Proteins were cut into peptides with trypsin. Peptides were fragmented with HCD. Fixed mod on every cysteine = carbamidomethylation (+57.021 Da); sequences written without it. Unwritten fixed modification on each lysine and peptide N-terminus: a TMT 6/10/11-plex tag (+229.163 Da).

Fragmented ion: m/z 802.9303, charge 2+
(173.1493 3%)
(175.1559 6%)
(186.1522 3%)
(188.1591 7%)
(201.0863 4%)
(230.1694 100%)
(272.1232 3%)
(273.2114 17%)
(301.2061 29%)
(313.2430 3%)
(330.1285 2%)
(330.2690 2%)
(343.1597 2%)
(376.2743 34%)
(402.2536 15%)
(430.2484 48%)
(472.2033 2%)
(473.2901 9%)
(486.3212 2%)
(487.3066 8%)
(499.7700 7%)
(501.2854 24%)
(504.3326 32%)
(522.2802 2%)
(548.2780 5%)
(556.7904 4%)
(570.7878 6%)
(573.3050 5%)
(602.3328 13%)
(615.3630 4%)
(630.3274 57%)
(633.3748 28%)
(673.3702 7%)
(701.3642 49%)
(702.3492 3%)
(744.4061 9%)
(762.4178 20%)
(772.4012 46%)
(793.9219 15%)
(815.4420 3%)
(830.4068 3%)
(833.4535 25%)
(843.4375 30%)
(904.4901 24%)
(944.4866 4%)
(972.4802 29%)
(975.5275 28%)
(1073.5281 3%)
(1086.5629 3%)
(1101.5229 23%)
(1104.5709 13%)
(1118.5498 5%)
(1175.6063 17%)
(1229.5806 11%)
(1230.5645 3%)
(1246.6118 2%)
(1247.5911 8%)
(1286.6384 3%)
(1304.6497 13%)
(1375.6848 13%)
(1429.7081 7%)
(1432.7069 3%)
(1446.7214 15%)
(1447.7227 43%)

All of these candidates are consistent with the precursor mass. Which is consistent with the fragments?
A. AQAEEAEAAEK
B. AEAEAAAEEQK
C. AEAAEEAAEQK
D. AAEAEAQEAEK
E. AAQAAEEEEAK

Final answer: B, AEAEAAAEEQK. Tally of matched b and y ions: 4 for A, 20 for B, 15 for C, 10 for D and 4 for E.

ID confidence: 0.99
Assignments:
mz,ion
376.27,y1
504.33,y2
633.37,y3
762.42,y4
833.45,y5
904.49,y6
975.53,y7
1104.57,y8
1175.61,y9
1304.65,y10
301.21,b1
430.25,b2
501.29,b3
630.33,b4
701.36,b5
772.40,b6
843.44,b7
972.48,b8
1101.52,b9
1229.58,b10
486.32,y2-H2O
487.31,y2-NH3
615.36,y3-H2O
744.41,y4-H2O
815.44,y5-H2O
1086.56,y8-H2O
1286.64,y10-H2O
273.21,a1
402.25,a2
473.29,a3
602.33,a4
673.37,a5
944.49,a8
1073.53,a9
793.92,precursor-H2O^2
201.09,internal EA
272.12,internal AEA
330.13,internal EAE
343.16,internal AEAA
230.17,tag ion